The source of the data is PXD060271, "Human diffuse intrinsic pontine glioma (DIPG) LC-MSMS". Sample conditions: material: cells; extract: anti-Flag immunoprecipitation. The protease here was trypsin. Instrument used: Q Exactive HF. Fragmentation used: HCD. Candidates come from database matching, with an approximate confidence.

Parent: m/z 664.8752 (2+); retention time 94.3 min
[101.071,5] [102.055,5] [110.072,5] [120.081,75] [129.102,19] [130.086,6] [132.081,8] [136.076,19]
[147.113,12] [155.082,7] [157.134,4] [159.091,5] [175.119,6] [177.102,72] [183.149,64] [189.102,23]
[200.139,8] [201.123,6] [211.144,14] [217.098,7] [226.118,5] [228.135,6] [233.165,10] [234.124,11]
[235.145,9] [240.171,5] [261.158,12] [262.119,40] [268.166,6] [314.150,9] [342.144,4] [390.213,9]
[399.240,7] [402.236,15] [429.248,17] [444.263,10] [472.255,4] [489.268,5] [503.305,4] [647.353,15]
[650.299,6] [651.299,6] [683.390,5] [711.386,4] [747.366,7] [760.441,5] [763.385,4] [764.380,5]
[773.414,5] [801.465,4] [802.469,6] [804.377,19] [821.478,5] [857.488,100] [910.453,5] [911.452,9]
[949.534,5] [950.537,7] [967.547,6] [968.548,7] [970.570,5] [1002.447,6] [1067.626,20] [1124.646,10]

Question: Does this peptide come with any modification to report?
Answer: Reportable modification: yes; carbamidomethylation on the N-terminus.

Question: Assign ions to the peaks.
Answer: 147.11 (y1 +K) | 390.21 (y3 +GW) | 647.35 (y6 +GSL) | 760.44 (y7 +L) | 857.49 (y8 +P) | 429.25 (y8^2+) | 970.57 (y9 +I) | 1067.63 (y10 +P) | 1124.65 (y11 +G) | 262.12 (b2 +(+57.02)-FG) | 472.26 (b4 +PI) | 129.10 (y1-H2O) | 130.09 (y1-NH3) | 177.10 (a1) | 234.12 (a2) | 444.26 (a4) | 155.08 (internal GP) | 183.15 (internal PI-CO) | 201.12 (internal SL) | 211.14 (internal PI) | 268.17 (internal GPI) | 120.08 (F immonium) | 159.09 (W immonium)

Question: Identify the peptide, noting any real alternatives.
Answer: (+57.02)-FGPIPLGSLGWK
ID confidence: probable

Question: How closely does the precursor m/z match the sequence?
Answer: Since the calculated m/z is 664.8717, the error works out to +5.3 ppm.

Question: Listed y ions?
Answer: y1, y3, y6, y7, y8, y9, y10 and y11.